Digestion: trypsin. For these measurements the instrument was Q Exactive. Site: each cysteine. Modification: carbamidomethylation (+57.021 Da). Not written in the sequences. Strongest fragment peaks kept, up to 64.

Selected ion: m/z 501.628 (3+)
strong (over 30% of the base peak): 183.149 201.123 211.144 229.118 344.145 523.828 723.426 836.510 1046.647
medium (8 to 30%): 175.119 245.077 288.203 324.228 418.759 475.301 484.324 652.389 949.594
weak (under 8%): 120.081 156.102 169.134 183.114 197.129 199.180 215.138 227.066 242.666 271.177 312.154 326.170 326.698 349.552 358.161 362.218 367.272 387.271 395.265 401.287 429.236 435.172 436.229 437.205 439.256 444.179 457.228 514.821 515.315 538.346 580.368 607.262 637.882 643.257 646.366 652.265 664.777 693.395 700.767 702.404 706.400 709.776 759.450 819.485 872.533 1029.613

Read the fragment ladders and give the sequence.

The precursor is at m/z 501.628, its charge is 3+, and its neutral mass is 1501.862 Da.

y series, reading in from the C-terminus, initial value water plus a proton (19.018):
y1 175.119: +156.101 = R
y2 288.203: +113.084 = L/I
y3 401.287: +113.084 = L/I
y4 538.346: +137.059 = H
y5 652.389: +114.043 = N
y6 723.426: +71.037 = A
y7 836.510: +113.084 = L/I
y8 949.594: +113.084 = L/I
y9 1046.647: +97.053 = P
MH+ exceeds the last y ion by 456.22, corresponding to an unresolved gap

Here is the b series, read from the N-terminus and starting from a proton (1.007):
b2 229.118: +228.111 = a mass that would fit D + L/I, or E + V, or M + P
b3 344.145: +115.027 = D
b4 457.228: +113.083 = L/I

These singly charged ions give only part of the sequence: [228.111]DLPLLANHLLR. Read L as L or I.

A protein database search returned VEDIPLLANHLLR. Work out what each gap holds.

228.111 = VE (calculated 228.111)
Whole peptide: calculated 1501.862 Da, measured 1501.862.

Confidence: very strong
Fragment annotation:
175.12,y1
183.15,int(IP-CO)
201.12,a2
211.14,int(IP)
227.07,int(ED-H2O)
229.12,b2
245.08,int(ED)
271.18,y2-NH3
288.20,y2
324.23,int(IPL)
326.17,int(DIP)
326.70,y5^2
344.15,b3
358.16,int(EDI)
362.22,y6^2
395.27,int(PLLA)
401.29,y3
418.76,y7^2
429.24,a4
436.23,int(LANH)
439.26,int(DIPL)
457.23,b4
475.30,y8^2
515.32,y9-NH3^2
523.83,y9^2
538.35,y4
580.37,y10^2
637.88,y11^2
646.37,int(PLLANH)
652.39,y5
693.40,y12-H2O^2
702.40,y12^2
706.40,y6-NH3
723.43,y6
819.49,y7-NH3
836.51,y7
949.59,y8
1029.61,y9-NH3
1046.65,y9